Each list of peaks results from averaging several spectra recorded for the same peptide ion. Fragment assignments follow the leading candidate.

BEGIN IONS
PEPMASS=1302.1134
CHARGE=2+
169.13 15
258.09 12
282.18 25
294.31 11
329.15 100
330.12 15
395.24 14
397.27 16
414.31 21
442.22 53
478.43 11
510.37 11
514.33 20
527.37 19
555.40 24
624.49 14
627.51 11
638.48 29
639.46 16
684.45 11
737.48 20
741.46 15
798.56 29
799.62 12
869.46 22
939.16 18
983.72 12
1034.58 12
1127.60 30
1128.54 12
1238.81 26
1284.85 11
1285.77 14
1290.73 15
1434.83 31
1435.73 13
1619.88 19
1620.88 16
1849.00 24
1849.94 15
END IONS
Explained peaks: 294.31 = y2 | 514.33 = y4 | 627.51 = y5 | 684.45 = y6 | 741.46 = y7 | 798.56 = y8 | 983.72 = y10 | 1127.60 = y12 | 1290.73 = y13 | 1434.83 = y15 | 1619.88 = y17 | 1849.00 = y19 | 258.09 = b2 | 329.15 = b3 | 442.22 = b4 | 555.40 = b5 | 638.48 = b6-H2O | 737.48 = b7-H2O | 414.31 = a4 | 527.37 = a5 | 1285.77 = a13 | 869.46 = y9 or b8 | 639.46 = b6-H2O M+1 | 799.62 = y8 M+1 | 1128.54 = y12 M+1 | 1435.73 = y15 M+1 | 1849.94 = y19 M+1
Sequence: C(+57.02)PALLTVNDGQGSYGSNAGGGLGYFK, 99%
Intensity explained: 75%; Cleavages seen: 16 of 25; Residues the ladder does not order: C1-P2, T6-V7, N8-D9, G10-Q11, G12-S13, G15-S16, N17-A18, G23-Y24, F25-K26

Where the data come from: The sample is from Zea mays. The peptide ions were fragmented by HCD. Expect fragment mass errors of up to 0.5 m/z.